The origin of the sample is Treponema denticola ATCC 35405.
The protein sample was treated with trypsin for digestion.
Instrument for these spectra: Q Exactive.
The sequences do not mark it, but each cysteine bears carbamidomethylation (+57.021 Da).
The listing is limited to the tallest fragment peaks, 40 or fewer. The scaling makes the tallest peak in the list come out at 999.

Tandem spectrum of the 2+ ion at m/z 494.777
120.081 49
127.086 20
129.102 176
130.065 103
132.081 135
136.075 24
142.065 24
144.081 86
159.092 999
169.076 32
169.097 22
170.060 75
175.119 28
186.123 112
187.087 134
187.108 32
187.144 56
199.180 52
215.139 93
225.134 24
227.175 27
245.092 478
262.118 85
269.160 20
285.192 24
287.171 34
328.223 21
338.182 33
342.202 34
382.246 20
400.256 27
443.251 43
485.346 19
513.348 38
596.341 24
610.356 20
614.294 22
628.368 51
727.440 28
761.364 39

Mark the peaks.
ion	m/z
y2	262.118
b2	186.123
b3	287.171
b4	400.256
b5	513.348
b6	628.368
b7	727.440
b2-NH3	169.097
b3-H2O	269.160
b4-H2O	382.246
b6-H2O	610.356
a5	485.346
internal TL-CO	187.144
internal LL-CO	199.180
internal TL	215.139
internal LL	227.175
internal TLL	328.223
internal LLD	342.202
internal TLLD	443.251
W immonium	159.092

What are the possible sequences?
{"GKTLLDVWG": 0.99}

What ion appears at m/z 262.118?
m/z 262.118 corresponds to y2, i.e. the last 2 residues (WG), charge 1+.

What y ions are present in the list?
y2.